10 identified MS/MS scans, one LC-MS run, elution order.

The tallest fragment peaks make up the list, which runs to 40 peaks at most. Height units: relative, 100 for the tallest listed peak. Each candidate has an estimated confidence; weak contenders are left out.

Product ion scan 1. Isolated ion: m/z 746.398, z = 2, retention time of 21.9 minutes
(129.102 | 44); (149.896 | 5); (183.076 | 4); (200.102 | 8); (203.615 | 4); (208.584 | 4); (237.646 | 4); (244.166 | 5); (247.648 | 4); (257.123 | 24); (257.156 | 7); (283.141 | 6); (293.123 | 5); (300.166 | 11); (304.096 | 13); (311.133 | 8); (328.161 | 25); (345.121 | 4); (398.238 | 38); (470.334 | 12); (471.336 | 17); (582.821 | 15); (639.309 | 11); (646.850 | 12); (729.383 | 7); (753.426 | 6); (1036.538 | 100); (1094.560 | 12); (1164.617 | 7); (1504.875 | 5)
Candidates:
* AQGAKPGEGGQLPGPK [90%]
Peak labels: {"129.102": "y1-H2O", "183.076": "b2-NH3", "200.102": "b2", "244.166": "y2", "257.123": "b3", "300.166": "a4", "311.133": "b4-NH3", "328.161": "b4", "398.238": "y4", "582.821": "y12++", "646.850": "y14++", "753.426": "y8", "1036.538": "y11", "1094.560": "b12"}

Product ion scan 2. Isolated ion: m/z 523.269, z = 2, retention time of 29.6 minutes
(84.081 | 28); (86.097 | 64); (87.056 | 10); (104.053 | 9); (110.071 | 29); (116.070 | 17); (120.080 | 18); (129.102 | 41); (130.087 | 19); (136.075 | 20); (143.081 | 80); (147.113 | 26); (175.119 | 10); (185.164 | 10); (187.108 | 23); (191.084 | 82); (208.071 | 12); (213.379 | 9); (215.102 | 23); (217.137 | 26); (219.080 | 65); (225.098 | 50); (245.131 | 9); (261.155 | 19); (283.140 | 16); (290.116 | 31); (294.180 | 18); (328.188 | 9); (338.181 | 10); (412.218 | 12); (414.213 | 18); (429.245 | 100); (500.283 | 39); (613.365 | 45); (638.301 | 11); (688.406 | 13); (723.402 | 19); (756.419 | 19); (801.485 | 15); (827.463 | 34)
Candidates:
* SMAE(me)LAPANK [90%]
Peak labels: {"84.081": "imm K-NH3", "86.097": "imm L/I", "87.056": "imm N", "104.053": "imm M", "129.102": "y1-H2O", "130.087": "y1-NH3", "147.113": "y1", "187.108": "AE(me)-CO internal", "191.084": "a2", "215.102": "AE(me) internal", "219.080": "b2", "261.155": "y2", "283.140": "PAN internal", "290.116": "b3", "328.188": "AE(me)L internal", "412.218": "y4-NH3", "429.245": "y4", "500.283": "y5", "613.365": "y6", "756.419": "y7", "827.463": "y8"}

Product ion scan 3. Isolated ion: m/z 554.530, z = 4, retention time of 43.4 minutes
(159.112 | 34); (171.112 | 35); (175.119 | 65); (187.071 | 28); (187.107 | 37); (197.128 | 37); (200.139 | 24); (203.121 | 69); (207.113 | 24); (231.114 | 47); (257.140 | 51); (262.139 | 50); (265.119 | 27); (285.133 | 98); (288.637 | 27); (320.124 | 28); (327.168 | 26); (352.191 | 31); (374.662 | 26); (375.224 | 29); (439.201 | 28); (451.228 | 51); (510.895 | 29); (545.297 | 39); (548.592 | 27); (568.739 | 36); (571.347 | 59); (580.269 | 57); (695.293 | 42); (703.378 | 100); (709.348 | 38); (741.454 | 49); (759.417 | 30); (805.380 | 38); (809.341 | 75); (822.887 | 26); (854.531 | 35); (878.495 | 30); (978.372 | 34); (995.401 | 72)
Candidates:
* HFPGHGDTATDSHLGLPVIDK via the M+1 peak [99%]
Peak labels: {"257.140": "a2", "262.139": "y2", "285.133": "b2", "288.637": "b5++", "374.662": "b7++", "375.224": "y3", "439.201": "b4", "510.895": "b15+++", "548.592": "b16+++", "568.739": "b11++", "571.347": "y5", "741.454": "y7", "854.531": "y8"}

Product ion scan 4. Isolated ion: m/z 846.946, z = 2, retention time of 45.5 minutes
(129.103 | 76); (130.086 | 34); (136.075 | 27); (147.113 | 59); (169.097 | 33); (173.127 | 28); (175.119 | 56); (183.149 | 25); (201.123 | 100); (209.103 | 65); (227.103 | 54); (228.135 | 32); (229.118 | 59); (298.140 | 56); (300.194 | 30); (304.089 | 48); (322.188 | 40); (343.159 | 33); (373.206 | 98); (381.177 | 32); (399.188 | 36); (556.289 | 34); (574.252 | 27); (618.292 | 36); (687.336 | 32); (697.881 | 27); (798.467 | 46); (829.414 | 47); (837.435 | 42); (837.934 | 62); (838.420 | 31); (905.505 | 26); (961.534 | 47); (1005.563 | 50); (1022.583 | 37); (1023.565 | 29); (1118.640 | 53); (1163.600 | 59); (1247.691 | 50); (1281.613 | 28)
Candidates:
* APEFELTKNDLSTVK via the M+1 peak [90%]
Peak labels: {"129.103": "y1-H2O", "130.086": "y1-NH3", "147.113": "y1", "169.097": "b2", "298.140": "b3", "343.159": "NDL internal", "574.252": "b5", "687.336": "b6", "697.881": "y12++", "837.435": "precursor-H2O++", "837.934": "precursor-NH3++", "1005.563": "y9", "1118.640": "y10", "1247.691": "y11"}

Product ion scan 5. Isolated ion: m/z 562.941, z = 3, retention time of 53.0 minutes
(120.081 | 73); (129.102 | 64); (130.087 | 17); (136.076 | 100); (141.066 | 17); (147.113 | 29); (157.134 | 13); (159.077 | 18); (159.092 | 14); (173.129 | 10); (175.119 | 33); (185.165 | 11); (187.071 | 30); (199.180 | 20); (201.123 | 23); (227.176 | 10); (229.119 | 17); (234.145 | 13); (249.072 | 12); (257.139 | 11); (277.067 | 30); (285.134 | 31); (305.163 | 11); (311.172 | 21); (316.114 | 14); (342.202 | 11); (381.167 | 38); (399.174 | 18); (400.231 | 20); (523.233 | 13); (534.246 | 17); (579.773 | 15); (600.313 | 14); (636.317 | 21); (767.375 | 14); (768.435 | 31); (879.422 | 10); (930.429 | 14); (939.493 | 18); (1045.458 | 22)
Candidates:
* ADEVLLDYYKDEGR via the M+1 peak [99%]
Peak labels: {"136.076": "imm Y", "159.077": "a2", "175.119": "y1", "187.071": "b2", "316.114": "b3", "342.202": "EVL internal", "523.233": "y8++", "579.773": "y9++", "636.317": "y10++", "767.375": "y6", "930.429": "y7", "1045.458": "y8"}

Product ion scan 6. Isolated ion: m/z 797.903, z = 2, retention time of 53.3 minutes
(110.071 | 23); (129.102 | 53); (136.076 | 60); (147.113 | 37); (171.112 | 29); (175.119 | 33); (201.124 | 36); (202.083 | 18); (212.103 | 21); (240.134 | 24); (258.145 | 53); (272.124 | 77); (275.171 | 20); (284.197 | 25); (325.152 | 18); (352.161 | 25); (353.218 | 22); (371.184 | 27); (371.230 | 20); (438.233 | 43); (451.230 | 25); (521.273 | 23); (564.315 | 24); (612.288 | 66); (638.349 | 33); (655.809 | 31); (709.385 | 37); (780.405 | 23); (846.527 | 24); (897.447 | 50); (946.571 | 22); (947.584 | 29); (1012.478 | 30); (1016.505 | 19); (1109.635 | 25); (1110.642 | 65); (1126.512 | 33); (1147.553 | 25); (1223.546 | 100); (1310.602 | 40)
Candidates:
* LGISPNDGMASLYQK via the M+1 peak [99%]
Peak labels: {"129.102": "y1-H2O", "136.076": "imm Y", "147.113": "y1", "171.112": "b2", "201.124": "IS internal", "212.103": "PN internal", "258.145": "y2-NH3", "275.171": "y2", "284.197": "b3", "353.218": "b4-H2O", "371.230": "b4", "438.233": "y3", "564.315": "b6-H2O", "612.288": "y11++", "638.349": "y5", "655.809": "y12++", "709.385": "y6", "897.447": "y8", "1012.478": "y9", "1126.512": "y10", "1310.602": "y12"}

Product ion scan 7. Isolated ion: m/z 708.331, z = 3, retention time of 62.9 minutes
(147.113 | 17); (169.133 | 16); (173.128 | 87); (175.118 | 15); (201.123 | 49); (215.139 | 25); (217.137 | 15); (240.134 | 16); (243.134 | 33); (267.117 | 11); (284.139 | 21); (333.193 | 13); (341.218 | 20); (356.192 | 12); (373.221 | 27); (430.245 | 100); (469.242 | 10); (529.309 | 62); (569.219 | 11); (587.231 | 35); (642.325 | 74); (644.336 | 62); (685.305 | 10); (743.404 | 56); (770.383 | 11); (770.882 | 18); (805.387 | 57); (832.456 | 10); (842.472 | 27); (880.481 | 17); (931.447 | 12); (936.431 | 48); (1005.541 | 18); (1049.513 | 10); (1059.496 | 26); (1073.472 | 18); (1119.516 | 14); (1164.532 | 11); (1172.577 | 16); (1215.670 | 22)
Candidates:
* TVAGGTPTDGTDIMYPDPWK via the M+1 peak [90%]
Peak labels: {"147.113": "y1", "173.128": "a2", "201.123": "b2", "284.139": "PW internal", "333.193": "y2", "430.245": "y3", "469.242": "b6-H2O", "587.231": "PTDGTD internal", "642.325": "y5", "805.387": "y6", "936.431": "y7", "1049.513": "y8", "1073.472": "b12", "1164.532": "y9"}

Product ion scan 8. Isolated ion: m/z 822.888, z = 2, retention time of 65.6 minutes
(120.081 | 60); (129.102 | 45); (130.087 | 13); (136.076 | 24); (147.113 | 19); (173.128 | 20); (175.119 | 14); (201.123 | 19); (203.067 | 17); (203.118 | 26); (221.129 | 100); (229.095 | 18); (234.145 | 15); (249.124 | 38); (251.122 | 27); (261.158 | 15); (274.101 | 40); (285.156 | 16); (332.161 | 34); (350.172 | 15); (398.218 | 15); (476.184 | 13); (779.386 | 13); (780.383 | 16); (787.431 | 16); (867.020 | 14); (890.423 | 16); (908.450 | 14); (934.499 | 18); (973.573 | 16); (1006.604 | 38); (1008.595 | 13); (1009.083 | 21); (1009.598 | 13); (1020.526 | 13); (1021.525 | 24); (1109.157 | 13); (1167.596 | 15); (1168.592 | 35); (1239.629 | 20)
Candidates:
* SDAMAFIQSTVEESK via the M+2 peak [98%]
Peak labels: {"120.081": "imm F", "129.102": "y1-H2O", "130.087": "y1-NH3", "147.113": "y1", "203.067": "b2", "234.145": "y2", "274.101": "b3", "476.184": "b5", "779.386": "y7", "780.383": "y7 13C", "890.423": "y8-NH3", "1020.526": "y9", "1021.525": "y9 13C", "1167.596": "y10", "1168.592": "y10 13C"}

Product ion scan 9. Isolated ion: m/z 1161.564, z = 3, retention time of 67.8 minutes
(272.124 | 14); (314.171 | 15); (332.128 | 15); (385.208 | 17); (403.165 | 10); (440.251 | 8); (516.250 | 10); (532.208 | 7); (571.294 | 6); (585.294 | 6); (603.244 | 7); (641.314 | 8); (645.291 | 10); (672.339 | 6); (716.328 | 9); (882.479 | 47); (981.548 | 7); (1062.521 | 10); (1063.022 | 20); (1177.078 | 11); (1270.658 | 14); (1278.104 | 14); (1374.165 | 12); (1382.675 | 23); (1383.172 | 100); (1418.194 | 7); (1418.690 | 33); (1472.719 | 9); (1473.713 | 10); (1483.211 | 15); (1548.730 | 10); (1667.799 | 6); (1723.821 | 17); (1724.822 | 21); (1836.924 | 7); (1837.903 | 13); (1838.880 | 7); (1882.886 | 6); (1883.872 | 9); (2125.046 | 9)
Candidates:
* LAEAMEAPISDIDGMVIGGHSDTGMVPLTSHATR via the M+3 peak [90%]
Peak labels: {"272.124": "AEA internal", "314.171": "b3", "332.128": "EAM internal", "385.208": "b4", "403.165": "AEAM internal", "516.250": "b5", "571.294": "y5", "641.314": "PISDID internal", "645.291": "b6", "672.339": "y6", "716.328": "b7", "882.479": "y8", "981.548": "y9", "1062.521": "y21++", "1063.022": "y21++ 13C", "1270.658": "y12", "1374.165": "y27-NH3++", "1382.675": "y27++", "1383.172": "y27++ 13C", "1418.194": "y28++", "1418.690": "y28++ 13C", "1472.719": "y14", "1473.713": "y29-H2O++", "1723.821": "y17", "1724.822": "y17 13C"}

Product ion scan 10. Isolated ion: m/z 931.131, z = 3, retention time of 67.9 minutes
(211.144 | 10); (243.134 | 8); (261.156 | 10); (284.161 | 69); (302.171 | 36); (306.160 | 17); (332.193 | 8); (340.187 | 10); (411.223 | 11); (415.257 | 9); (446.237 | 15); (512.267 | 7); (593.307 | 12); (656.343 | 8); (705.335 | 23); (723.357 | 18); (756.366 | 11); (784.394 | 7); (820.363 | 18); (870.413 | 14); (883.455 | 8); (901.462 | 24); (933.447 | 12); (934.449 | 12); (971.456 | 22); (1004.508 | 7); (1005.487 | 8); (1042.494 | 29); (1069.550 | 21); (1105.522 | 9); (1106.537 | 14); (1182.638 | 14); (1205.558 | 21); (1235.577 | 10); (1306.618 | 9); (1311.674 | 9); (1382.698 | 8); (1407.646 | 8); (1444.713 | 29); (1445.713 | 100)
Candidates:
* KIDELNSTPALEATTYATNYFNANK via the M+2 peak [99%]
Peak labels: {"261.156": "y2", "332.193": "y3", "340.187": "b3-NH3", "411.223": "PALE internal", "446.237": "y4", "593.307": "y5", "656.343": "b12++", "756.366": "y6", "784.394": "b15-NH3++", "870.413": "y7", "883.455": "b8-H2O", "901.462": "b8", "971.456": "y8", "1042.494": "y9", "1069.550": "b10", "1182.638": "b11", "1205.558": "y10", "1306.618": "y11", "1311.674": "b12", "1382.698": "b13", "1407.646": "y12"}

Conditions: The specimen is from Maribacter sp. MAR_2009_72. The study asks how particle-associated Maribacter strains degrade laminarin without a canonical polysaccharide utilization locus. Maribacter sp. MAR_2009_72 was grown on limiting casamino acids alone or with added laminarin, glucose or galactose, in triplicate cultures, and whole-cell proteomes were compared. Sample details: strain: MAR_2009_72 (DSM 29384); material: cells; medium: HaHa_100V with 0.3 g/L casamino acids; treatment: galactose; dose: 2 g/L; time: harvest at OD600 0.25. Digestion enzyme: trypsin. Acquisition: HCD on Q Exactive HF.